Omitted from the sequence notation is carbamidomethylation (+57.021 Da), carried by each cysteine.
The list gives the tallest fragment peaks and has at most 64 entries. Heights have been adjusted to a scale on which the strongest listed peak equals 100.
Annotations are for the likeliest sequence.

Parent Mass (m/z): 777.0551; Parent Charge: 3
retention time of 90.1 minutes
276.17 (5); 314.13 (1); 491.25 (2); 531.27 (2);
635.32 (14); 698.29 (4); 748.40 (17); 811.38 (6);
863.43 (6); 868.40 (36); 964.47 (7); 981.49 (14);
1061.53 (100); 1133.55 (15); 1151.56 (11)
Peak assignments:
276.17 y2
635.32 y5
748.40 y6
863.43 y7
964.47 y8
1061.53 y9
531.27 y9++
698.29 b6
811.38 b7
868.40 b8
981.49 b9
491.25 b9++
1151.56 b11-H2O
314.13 int. PTN(deam)
ID: VVHCSDLGLTSVPTN(deam)IPFDTR
Probability: 99%
Bonds covered: 10 of 20; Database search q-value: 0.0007; Protein: Asporin (ASPN, Q9BXN1); Location: 85-105; Observed mass: 2328.143 Da; Residues the ladder does not order: V1-D6, T10-V12, P17-D19, T20-R21

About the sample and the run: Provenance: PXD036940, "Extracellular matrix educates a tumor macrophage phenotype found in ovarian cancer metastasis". organism=Homo sapiens. The study asks whether the tumor extracellular matrix directly educates tumor-associated macrophage phenotypes in ovarian cancer omental metastasis. Patient metastatic tissues were decellularized, and their ECM composition was profiled by ECM-focused proteomics; these profiles were grouped into ECM composition groups and related to disease score and immune cell counts. Monocytes were then cultured on the decellularized tissues. Sample conditions: clinical group: ovarian cancer metastasis; extract: ECM enrichment, urea solubilization, trypsin digest. Enzyme used for proteolysis: trypsin. MS instrument: Q Exactive.